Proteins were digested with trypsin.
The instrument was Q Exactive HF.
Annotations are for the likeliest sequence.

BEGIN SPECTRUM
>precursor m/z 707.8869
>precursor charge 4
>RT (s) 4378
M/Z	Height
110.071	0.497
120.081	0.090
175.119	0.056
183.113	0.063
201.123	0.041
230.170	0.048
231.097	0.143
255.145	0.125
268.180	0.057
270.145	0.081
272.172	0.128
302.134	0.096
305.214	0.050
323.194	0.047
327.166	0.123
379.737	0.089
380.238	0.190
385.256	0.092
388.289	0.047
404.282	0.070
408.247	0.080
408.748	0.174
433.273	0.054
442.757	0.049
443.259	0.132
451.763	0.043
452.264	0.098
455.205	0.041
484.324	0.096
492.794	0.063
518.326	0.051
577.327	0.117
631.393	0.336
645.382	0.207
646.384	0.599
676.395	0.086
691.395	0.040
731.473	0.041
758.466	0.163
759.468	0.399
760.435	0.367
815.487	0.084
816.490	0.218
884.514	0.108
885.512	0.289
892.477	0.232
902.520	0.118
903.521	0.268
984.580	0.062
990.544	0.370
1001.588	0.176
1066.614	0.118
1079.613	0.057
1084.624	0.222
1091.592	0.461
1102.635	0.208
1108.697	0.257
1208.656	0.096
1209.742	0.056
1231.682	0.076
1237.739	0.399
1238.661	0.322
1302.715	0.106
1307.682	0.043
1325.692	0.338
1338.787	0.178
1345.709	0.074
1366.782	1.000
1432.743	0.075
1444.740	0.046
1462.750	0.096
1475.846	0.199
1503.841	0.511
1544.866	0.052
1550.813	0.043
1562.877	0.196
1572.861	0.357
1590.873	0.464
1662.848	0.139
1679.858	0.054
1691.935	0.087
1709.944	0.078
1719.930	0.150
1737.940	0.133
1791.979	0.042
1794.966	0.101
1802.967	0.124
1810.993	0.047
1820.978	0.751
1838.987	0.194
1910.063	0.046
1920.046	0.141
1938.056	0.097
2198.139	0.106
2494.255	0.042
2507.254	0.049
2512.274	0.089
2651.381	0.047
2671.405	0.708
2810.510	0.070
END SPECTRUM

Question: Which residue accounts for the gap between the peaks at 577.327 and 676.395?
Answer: Taking the difference yields 99.068, in agreement with valine (V), residue mass 99.068.

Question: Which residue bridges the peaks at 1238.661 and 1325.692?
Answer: The gap amounts to 87.031; the matching residue is serine (S) at residue mass 87.032.

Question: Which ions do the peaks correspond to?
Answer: y1 +R = 175.119 | y2 +P = 272.172 | y3 +L = 385.256 | y4 +V = 484.324 | y5 +F = 631.393 | y6 +E = 760.435 | y8 +VM = 990.544 | y9 +T = 1091.592 | y10 +F = 1238.661 | y11 +S = 1325.692 | y12 +H = 1462.750 | b1 +[+304.2071]-Q = 433.273 | b3 +SG = 577.327 | b4 +V = 676.395 | b5 +K[+304.2071] = 1108.697 | b6 +E = 1237.739 | b7 +E = 1366.782 | b8 +H = 1503.841 | b9 +S = 1590.873 | b10 +F = 1737.940 | b11 +T = 1838.987 | b12 +V = 1938.056 | b14 +ME = 2198.139 | y2-17 = 255.145 | y11-18 = 1307.682 | y12-18 = 1444.740 | b9-18 = 1572.861 | b10-18 = 1719.930 | b11-18 = 1820.978 | b12-18 = 1920.046 | a6 = 1209.742 | a7 = 1338.787 | a8 = 1475.846 | a9 = 1562.877 | a10 = 1709.944 | a11 = 1810.993 | a12 = 1910.063 | int TV-18 = 183.113 | int TV = 201.123 | int K[+304.2071]EE = 691.395 | imm. H = 110.071 | imm. F = 120.081 | tag ion = 305.214

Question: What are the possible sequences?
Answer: [+304.2071]-QSGVK[+304.2071]EEHSFTVMEFVLPR (prob. 99%)

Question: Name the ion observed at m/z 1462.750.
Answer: Assignment for m/z 1462.750: y12, i.e. the last 12 residues (HSFTVMEFVLPR), charge 1+.